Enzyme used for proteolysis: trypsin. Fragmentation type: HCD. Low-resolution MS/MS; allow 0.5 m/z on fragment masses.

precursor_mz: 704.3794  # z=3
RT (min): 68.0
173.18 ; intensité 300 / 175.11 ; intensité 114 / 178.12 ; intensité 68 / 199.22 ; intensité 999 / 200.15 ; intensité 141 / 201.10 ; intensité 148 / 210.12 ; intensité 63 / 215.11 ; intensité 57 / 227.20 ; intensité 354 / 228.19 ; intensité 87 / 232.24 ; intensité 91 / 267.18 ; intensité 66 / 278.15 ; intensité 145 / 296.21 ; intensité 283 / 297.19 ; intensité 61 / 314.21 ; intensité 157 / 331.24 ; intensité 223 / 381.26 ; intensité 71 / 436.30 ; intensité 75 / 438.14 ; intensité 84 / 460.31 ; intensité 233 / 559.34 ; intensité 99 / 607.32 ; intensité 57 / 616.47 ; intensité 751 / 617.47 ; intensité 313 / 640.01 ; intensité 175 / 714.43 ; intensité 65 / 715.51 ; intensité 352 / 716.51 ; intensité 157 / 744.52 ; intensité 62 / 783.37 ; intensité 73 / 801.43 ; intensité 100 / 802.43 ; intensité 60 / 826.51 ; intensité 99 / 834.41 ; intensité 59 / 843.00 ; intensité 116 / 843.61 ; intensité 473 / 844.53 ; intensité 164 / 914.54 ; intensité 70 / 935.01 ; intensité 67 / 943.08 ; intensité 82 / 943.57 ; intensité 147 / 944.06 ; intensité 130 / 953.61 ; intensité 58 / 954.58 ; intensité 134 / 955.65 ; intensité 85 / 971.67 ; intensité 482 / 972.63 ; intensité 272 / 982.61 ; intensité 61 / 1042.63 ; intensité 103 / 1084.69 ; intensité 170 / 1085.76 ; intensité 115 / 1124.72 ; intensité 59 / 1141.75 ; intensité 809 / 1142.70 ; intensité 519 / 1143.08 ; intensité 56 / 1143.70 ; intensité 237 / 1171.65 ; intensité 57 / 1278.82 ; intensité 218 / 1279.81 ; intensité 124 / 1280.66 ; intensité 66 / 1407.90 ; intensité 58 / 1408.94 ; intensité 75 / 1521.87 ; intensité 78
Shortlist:
- LLSIYNEHGIQQVGVEVGR (confidence 0.99)
Calculated mass: 2110.1171 Da | Precursor mass error: -0.3 ppm | Bonds covered: 17 of 18 | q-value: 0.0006 | Precursor neutral mass: 2110.116 Da | Cleavage: one end was not made by the enzyme | Stretches of unproven order: none
Fragment ions: [(175.11, "y1"), (232.24, "y2"), (331.24, "y3"), (460.31, "y4"), (559.34, "y5"), (616.47, "y6"), (715.51, "y7"), (843.61, "y8"), (971.67, "y9"), (1084.69, "y10"), (1141.75, "y11"), (1278.82, "y12"), (640.01, "y12(2+)"), (1407.90, "y13"), (1521.87, "y14"), (843.00, "y15(2+)"), (943.08, "y17(2+)"), (227.20, "b2"), (314.21, "b3"), (215.11, "y2-NH3"), (954.58, "y9-NH3"), (1124.72, "y11-NH3"), (199.22, "a2"), (826.51, "b15(2+) or y8-NH3"), (617.47, "y6+i"), (716.51, "y7+i"), (844.53, "y8+i"), (955.65, "y9-NH3+i"), (972.63, "y9+i"), (1085.76, "y10+i"), (1142.70, "y11+i"), (1279.81, "y12+i")]